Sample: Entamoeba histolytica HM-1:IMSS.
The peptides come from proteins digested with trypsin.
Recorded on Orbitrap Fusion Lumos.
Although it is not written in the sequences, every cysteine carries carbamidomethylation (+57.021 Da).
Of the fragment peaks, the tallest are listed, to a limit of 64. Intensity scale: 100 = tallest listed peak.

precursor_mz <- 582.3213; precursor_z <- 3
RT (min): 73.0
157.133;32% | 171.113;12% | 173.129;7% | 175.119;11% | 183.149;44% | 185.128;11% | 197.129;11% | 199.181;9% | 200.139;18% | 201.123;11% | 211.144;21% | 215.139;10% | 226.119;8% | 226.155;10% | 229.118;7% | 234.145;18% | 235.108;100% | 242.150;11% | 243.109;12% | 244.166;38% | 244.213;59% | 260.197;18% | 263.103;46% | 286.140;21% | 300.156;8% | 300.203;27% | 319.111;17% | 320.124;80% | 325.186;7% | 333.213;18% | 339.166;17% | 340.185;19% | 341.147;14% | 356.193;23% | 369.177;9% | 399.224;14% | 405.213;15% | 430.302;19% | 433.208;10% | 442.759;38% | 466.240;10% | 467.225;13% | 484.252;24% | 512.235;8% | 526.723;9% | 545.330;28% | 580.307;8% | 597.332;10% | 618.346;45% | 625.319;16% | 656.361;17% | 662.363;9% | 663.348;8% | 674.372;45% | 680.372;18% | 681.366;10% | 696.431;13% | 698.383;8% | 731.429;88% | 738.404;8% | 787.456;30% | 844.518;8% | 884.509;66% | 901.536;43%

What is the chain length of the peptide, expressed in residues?
Number of residues: 15.

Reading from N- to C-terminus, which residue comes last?
The residue is lysine (K).

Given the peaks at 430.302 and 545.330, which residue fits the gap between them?
The gap amounts to 115.028; the matching residue is asparagine (N) with deamidation at residue mass 115.027.

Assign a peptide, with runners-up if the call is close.
QNLQITYPLEN[+0.9840]GIIK, probability 99%

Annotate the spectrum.
243.11 b2 | 260.20 y2 | 286.14 internal N[+0.9840]GI | 339.17 b3-NH3 | 340.19 internal PLE | 356.19 b3 | 399.22 internal N[+0.9840]GII | 430.30 y4 | 442.76 y8^2 | 466.24 b4-H2O | 467.23 b4-NH3 | 484.25 b4 | 512.24 internal PLEN[+0.9840]G | 545.33 y5 | 580.31 b5-NH3 | 597.33 b5 | 625.32 internal PLEN[+0.9840]GI | 656.36 y6-H2O | 674.37 y6 | 680.37 b6-H2O | 698.38 b6 | 787.46 y7 | 884.51 y8

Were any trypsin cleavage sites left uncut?
No site was missed.

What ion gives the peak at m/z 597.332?
The peak at m/z 597.332 belongs to b5, i.e. the first 5 residues (QNLQI), charge 1+.

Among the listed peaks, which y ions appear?
y2, y4, y5, y6, y7 and y8.